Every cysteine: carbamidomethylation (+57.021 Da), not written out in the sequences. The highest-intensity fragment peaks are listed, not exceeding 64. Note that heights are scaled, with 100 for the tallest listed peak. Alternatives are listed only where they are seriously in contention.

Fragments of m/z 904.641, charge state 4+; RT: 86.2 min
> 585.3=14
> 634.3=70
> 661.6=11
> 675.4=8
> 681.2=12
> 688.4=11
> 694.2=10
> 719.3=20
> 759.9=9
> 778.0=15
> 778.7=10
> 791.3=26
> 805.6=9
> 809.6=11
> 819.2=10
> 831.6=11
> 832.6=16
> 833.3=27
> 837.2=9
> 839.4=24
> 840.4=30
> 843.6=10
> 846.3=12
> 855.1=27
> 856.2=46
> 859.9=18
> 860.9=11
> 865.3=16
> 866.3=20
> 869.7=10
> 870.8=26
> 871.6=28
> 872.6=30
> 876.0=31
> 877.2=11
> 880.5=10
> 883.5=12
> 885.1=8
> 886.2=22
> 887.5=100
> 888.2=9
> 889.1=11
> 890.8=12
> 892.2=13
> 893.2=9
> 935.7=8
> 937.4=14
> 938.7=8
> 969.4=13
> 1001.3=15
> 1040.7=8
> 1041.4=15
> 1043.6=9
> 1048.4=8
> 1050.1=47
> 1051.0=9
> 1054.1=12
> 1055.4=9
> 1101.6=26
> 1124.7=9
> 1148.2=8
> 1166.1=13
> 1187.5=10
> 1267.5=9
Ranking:
1. LIPLDEECAMDETPYVETLEPGGSGGS[+79.9663]PDGAGGSK	0.75
2. LIPLDEECAMDETPYVETLEPGGSGGSPDGAGGS[+79.9663]K	0.05
Too few site-determining ions to place the modification firmly.
Measured neutral mass: 3614.535 Da
Explained peaks (first sequence): 634.3 is y15 2+; 688.4 is y8; 969.4 is y11; 1040.7 is y22-H2O 2+; 1041.4 is b9; 1050.1 is y22 2+; 1054.1 is b18 2+; 1267.5 is y15

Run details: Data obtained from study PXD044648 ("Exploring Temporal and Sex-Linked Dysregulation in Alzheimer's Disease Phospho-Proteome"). organism=Mus musculus. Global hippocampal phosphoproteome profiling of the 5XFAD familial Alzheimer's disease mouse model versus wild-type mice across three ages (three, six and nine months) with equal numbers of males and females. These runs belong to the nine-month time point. Hippocampus lysed in 2% SDS with protease/phosphatase inhibitors, FASP digestion with LysC/trypsin, C18 desalting, TiO2 phosphopeptide enrichment; 300 ng injected, randomized; NanoAcquity UPLC with Orbitrap Elite LC-MS/MS. Conditions of this sample: material: hippocampus; time: 9 months of age; extract: TiO2-enriched phosphopeptides. Proteolysis: trypsin. Spectra were recorded on LTQ Orbitrap Elite using CID fragmentation. Fragment tolerance: 0.5 m/z.